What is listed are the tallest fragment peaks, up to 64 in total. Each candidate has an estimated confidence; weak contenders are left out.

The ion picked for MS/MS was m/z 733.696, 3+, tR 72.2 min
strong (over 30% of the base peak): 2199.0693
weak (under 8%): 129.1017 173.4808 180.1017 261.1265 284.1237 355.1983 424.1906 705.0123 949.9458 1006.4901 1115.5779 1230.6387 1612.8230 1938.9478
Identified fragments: b2 at 261.1265; b3 at 424.1906; y9-H2O at 1115.5779; y10 at 1230.6387; y14 at 1612.8230; y16 at 1938.9478; prec at 2199.0693
Shortlist:
1) LM[Oxidation]YYPEGVPDEEQLFKKP [toss-up]
Observed mass: 2198.066 Da

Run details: The sample is from Homo sapiens. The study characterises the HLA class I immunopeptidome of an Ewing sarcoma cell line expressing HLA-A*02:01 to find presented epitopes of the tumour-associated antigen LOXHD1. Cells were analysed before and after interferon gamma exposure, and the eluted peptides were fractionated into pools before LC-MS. The peptides under study were measured in the absence of a protease digestion step. Source instrument: Orbitrap Fusion.